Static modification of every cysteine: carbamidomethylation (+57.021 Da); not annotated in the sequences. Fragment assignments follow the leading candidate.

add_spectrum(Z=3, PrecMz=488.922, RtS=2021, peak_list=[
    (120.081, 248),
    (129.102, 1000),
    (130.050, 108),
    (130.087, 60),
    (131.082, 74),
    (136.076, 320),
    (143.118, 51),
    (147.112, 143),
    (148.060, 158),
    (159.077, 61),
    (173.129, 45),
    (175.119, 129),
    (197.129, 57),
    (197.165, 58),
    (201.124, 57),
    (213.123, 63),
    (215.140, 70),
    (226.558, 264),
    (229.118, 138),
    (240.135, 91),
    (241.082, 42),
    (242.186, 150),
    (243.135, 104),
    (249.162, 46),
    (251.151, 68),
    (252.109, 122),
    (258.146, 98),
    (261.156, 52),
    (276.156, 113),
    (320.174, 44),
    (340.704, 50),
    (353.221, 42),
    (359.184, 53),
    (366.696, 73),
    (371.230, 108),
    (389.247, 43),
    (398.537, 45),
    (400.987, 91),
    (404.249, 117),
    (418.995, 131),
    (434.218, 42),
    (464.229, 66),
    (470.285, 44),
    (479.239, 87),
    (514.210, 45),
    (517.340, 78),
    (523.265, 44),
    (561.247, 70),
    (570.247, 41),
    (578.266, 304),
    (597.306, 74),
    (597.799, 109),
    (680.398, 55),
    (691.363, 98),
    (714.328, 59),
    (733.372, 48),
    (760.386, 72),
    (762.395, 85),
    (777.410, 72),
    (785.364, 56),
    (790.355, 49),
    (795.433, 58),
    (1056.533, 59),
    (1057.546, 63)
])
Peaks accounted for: 147.112 = y1, 276.156 = y2, 404.249 = y3, 517.340 = y4, 680.398 = y5, 340.704 = y5^2, 795.433 = y6, 1056.533 = y8, 597.306 = y9^2, 398.537 = y9^3, 159.077 = b2, 523.265 = b5, 785.364 = b7, 129.102 = y1-H2O, 130.087 = y1-NH3, 258.146 = y2-H2O, 777.410 = y6-H2O, 131.082 = a2, 353.221 = int IKE-H2O, 371.230 = int IKE, 514.210 = int HNFD, 120.081 = F immonium, 136.076 = Y immonium
Suggested sequence: ASLHNFDYIKEK
Reliability: 99%
Modified residues: none | Elemental formula: C67H101N17O20 | Calculated mass: 1463.7409 Da | Share of listed intensity explained: 46% | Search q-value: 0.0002 | Order not shown by the fragments: A1-S2

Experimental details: The sample derives from Fervidobacterium pennivorans DSM 9078. Recorded for this sample: strain: DSM 9078; genome: CP003260. The peptides result from digestion with trypsin. Acquisition instrument: Orbitrap Exploris 480.